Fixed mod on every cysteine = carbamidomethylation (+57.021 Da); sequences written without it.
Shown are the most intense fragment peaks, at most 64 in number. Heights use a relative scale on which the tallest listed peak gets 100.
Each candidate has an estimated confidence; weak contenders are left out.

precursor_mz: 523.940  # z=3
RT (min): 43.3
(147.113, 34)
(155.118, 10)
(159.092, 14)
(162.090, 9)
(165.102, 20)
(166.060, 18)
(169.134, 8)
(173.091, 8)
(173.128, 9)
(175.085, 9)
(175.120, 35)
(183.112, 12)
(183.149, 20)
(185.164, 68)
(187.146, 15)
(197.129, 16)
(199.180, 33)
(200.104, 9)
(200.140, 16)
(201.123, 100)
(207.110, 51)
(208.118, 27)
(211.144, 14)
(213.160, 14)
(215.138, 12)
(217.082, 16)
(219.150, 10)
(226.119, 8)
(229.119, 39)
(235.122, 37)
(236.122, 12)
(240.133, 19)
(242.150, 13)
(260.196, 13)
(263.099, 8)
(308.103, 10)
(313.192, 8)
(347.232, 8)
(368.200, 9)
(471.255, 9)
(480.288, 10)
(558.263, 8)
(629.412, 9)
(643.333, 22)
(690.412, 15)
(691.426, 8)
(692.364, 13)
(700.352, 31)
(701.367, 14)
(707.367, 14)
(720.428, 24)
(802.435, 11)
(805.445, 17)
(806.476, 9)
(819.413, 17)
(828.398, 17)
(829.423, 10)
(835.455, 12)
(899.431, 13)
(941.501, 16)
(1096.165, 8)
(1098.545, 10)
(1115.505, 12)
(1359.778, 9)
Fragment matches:
- 175.120: y1 +R
- 643.333: y5
- 700.352: y6 +G
- 828.398: y7 +Q
- 899.431: y8 +A
- 1115.505: y10 +SE
- 558.263: y10++
- 229.119: b2 +DL
- 201.123: a2
Proposed peptide: DLLLSEAQGPFSHR (confidence 99%)
Calculated mass: 1568.7947 Da
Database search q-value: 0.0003
Source protein: Schlafen-like protein 1 (SLFNL1, Q499Z3)
Protein's organism: Homo sapiens
Precursor neutral mass: 1568.798 Da

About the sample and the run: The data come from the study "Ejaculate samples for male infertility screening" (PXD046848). Derived from Homo sapiens. Experimental condition: material: spermatozoa; clinical group: healthy normozoospermic fertile. Cleavage enzyme: trypsin. Instrument | Q Exactive HF.